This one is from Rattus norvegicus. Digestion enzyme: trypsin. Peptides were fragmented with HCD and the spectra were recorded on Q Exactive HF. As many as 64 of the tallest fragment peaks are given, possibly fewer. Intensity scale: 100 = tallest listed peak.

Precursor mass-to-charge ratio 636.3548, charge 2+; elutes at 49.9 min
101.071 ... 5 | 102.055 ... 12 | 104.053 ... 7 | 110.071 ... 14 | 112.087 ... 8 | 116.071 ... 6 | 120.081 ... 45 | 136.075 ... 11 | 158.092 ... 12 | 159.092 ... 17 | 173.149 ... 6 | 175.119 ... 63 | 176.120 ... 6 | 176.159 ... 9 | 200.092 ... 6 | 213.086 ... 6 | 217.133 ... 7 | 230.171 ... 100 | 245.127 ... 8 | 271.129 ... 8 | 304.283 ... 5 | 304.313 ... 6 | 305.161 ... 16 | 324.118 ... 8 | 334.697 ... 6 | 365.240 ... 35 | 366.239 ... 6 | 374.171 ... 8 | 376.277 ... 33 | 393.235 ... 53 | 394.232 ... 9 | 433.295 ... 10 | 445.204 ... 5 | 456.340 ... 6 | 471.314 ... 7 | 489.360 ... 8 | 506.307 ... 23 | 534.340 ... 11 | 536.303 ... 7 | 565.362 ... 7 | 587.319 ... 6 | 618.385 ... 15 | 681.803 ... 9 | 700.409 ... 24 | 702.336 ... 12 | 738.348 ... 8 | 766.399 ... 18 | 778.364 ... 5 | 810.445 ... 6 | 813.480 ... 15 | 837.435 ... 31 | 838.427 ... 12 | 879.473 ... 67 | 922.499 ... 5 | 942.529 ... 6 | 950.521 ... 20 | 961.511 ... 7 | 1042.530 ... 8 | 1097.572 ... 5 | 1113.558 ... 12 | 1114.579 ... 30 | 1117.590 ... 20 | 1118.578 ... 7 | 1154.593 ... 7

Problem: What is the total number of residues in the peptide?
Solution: 8 residues in total.

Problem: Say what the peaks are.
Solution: y1 (175.119), y4 (506.307), y7 (879.473), b1 (393.235), b4 (766.399), b5 (837.435), b6 (950.521), y1-NH3 (158.092), y2-NH3 (305.161), a1 (365.240), internal-PF-CO (217.133), internal-PF (245.127), internal-PFE (374.171), imm E (102.055), imm R-NH3 (112.087), imm F (120.081), imm Y (136.075), whole tag (230.171)

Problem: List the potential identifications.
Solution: {"[+229.1629]-YPFEALFR": "good"}

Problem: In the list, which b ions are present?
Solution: b1, b4, b5 and b6.

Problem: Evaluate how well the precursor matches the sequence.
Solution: The calculated m/z comes out at 636.3529, for an error of +2.9 ppm.

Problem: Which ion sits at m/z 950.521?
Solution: What appears at m/z 950.521 is b6, namely the first 6 residues (YPFEAL), charge 1+.